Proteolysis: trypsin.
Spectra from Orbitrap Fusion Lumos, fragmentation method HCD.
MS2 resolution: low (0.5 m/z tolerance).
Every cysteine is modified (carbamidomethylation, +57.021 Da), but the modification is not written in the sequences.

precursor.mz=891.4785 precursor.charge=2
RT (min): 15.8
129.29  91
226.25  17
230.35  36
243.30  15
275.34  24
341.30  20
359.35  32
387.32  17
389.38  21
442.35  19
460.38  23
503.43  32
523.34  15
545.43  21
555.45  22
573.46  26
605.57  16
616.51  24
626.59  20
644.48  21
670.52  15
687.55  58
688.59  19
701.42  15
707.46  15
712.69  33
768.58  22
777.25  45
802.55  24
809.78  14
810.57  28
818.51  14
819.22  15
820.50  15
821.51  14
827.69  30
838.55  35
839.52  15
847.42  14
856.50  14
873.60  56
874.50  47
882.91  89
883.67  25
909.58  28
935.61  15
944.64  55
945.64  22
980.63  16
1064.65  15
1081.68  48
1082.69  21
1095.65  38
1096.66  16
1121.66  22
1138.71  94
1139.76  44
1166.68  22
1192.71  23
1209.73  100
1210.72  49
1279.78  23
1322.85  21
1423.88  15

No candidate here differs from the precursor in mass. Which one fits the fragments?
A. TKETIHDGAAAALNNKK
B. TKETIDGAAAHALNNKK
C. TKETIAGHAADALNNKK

C. Counting the matched b and y ions gives 20 for A, 20 for B and 29 for C.

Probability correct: 99%
What each peak is: 129.29 y1-H2O | 230.35 b2 | 275.34 y2 | 341.30 b3-H2O | 359.35 b3 | 389.38 y3 | 442.35 b4-H2O | 460.38 b4 | 503.43 y4 | 545.43 a5 | 555.45 b5-H2O | 573.46 b5 | 605.57 y12++ | 616.51 y5 | 626.59 b6-H2O | 644.48 b6 | 670.52 y6-NH3 | 687.55 y6 | 688.59 y6 iso1 | 701.42 b7 | 712.69 y14++ | 777.25 y15++ | 802.55 y7 | 810.57 a8 | 818.51 b16++ | 820.50 b8-H2O | 838.55 b8 | 839.52 b8 iso1 | 873.60 y8 | 882.91 prec-H2O++ | 909.58 b9 | 944.64 y9 | 945.64 y9 iso1 | 980.63 b10 | 1064.65 y10-NH3 | 1081.68 y10 | 1082.69 y10 iso1 | 1095.65 b11 | 1096.66 b11 iso1 | 1121.66 y11-NH3 | 1138.71 y11 | 1139.76 y11 iso1 | 1166.68 b12 | 1192.71 y12-NH3 | 1209.73 y12 | 1210.72 y12 iso1 | 1279.78 b13 | 1322.85 y13 | 1423.88 y14